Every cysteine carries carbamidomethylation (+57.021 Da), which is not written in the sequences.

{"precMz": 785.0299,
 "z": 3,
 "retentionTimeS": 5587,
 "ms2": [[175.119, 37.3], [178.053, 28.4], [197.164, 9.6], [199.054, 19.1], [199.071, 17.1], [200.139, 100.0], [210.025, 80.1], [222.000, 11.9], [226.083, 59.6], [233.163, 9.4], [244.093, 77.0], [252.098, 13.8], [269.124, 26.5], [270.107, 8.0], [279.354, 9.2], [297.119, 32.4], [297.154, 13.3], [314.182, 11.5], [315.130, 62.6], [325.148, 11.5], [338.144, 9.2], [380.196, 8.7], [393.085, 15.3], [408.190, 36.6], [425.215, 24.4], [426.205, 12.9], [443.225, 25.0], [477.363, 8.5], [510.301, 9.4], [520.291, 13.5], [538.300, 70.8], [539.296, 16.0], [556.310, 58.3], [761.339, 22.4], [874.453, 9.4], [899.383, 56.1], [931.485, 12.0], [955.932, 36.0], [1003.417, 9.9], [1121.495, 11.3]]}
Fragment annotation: 175.119 is y1; 200.139 is int(AK); 226.083 is b2-H2O; 244.093 is b2; 297.119 is b3-H2O; 314.182 is int(NAK); 315.130 is b3; 425.215 is b4-H2O; 443.225 is b4; 538.300 is b5-H2O; 556.310 is b5; 761.339 is y13++; 899.383 is y15++; 955.932 is y16++; 1003.417 is y8-NH3; 1121.495 is y9
Ranking:
- ENAKIFEGVEDTAEAEECRR (prob. 0.90)
Mods: only the fixed ones | Precursor mass error: +1.1 ppm | Intensity explained: 63% | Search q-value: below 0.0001 | Species: Leishmania tarentolae | Order not fixed by the main ion series: E1-N2, F6-E7, G8-D11, T12-R19

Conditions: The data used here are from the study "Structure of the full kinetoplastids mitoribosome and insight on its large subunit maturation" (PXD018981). Species in the dataset: Leishmania tarentolae and Trypanosoma cruzi cruzi. Proteins were subjected to digestion with trypsin. Tandem mass spectra were obtained on Q Exactive by means of HCD fragmentation.